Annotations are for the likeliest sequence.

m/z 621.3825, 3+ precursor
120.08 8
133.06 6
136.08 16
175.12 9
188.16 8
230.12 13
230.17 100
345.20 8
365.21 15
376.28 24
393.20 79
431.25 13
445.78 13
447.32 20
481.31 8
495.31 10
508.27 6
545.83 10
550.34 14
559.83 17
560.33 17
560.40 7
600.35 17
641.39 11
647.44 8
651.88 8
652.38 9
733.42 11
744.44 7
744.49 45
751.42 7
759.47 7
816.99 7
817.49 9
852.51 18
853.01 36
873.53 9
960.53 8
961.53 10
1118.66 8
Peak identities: 230.17: cleaved tag, 345.20: b1, 376.28: y1, 445.78: b4 2+, 447.32: y2, 495.31: b5 2+, 559.83: b6 2+, 560.33: b6 2+ 13C, 560.40: y3, 647.44: y4, 651.88: b8 2+, 652.38: b8 2+ 13C, 744.49: y5, 759.47: y10 2+, 873.53: y6, 1118.66: b6
Sequence: [TMT6plex]-DSTK[TMT6plex]VEPSLAK[TMT6plex] (confidence 99%)
Mods: a TMT 6/10/11-plex tag on the N-terminus, a TMT 6/10/11-plex tag on K4 and a TMT 6/10/11-plex tag on K11; Monoisotopic mass: 1861.1129 Da; Mass error: +6.8 ppm; Matched intensity: 48%; From protein: 4-phytase (Dhaf_0453, B8G1Z7); Observed mass: 1861.126 Da; Order not shown by the fragments: S2-K4

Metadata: Sample from Desulfitobacterium hafniense DCB-2. The sample: strain: DCB-2; material: cells; extract: OFF-Gel peptide fraction; fraction: 06. The proteins had been digested by trypsin. Acquired on Orbitrap Fusion Lumos with HCD.